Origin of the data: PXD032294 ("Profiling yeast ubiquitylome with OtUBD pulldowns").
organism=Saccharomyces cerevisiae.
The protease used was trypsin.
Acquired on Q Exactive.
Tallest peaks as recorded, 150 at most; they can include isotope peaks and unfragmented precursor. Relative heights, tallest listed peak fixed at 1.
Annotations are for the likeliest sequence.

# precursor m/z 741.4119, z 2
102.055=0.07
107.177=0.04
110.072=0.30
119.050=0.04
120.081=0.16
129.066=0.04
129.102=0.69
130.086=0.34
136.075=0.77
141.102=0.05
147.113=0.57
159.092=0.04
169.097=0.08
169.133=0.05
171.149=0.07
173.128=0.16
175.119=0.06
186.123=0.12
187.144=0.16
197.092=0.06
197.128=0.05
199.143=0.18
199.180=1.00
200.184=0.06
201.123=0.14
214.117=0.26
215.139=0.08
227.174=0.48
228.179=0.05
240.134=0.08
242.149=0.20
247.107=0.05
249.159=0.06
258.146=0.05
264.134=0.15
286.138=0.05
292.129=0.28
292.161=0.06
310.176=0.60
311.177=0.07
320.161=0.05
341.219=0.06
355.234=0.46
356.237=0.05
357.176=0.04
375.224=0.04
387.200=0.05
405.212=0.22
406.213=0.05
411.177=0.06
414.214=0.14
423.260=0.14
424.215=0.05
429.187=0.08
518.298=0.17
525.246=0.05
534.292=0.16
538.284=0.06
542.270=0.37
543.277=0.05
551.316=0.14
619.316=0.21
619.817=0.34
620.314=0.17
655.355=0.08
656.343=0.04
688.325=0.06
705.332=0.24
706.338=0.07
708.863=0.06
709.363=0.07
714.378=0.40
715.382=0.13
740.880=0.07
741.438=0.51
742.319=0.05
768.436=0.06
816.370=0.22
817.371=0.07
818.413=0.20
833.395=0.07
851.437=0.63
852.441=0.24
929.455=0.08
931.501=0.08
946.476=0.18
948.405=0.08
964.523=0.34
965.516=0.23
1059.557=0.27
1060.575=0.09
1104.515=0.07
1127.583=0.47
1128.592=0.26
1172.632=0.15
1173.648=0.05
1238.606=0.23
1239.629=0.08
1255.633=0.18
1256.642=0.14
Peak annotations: imm. H = 110.072, y1-H2O = 129.102, y1-NH3 = 130.086, imm. Y = 136.075, y1 = 147.113, a2 = 199.180, a2 isotope = 200.184, b2 = 227.174, b2 isotope = 228.179, int(LQ) = 242.149, int(QY-CO) = 264.134, int(QY) = 292.129, y2 = 310.176, y2 isotope = 311.177, b3 = 355.234, b3 isotope = 356.237, int(LQY) = 405.212, int(LQY) isotope = 406.213, int(YIH) = 414.214, y3 = 423.260, int(HYQ) = 429.187, b4 = 518.298, y4-NH3 = 534.292, int(QYIH) = 542.270, int(QYIH) isotope = 543.277, y4 = 551.316, y9-NH3^2+ = 619.817, y9-NH3^2+ isotope = 620.314, y5 = 714.378, y5 isotope = 715.382, b6 = 768.436, y6 = 851.437, y6 isotope = 852.441, b7 = 931.501, y7 = 964.523, b8 = 1059.557, y8 = 1127.583, y8 isotope = 1128.592, b9 = 1172.632, y9-NH3 = 1238.606, y9 = 1255.633, y9 isotope = 1256.642
First choice: LLQYIHYQIYK [very strong]
Mods: none
Share of listed intensity explained: 68%
Cleavages seen: 9 of 10
Protein match: U1 SNP1-associating protein 1 (USA1, Q03714)
Protein positions: 39-49
Taxon: Saccharomyces cerevisiae